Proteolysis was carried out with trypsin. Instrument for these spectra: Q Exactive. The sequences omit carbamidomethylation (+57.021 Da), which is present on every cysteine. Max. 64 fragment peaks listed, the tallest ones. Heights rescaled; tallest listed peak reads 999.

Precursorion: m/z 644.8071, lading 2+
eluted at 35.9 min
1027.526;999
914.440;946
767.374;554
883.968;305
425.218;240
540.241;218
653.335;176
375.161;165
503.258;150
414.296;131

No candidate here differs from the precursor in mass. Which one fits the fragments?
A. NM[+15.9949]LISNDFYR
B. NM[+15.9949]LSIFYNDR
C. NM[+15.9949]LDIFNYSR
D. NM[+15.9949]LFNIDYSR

The answer is D. Matched b and y ions per candidate: 2 for A, 2 for B, 3 for C and 6 for D.

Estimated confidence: 99%
Fragment annotation: 425.218 -> y3, 540.241 -> y4, 653.335 -> y5, 767.374 -> y6, 914.440 -> y7, 1027.526 -> y8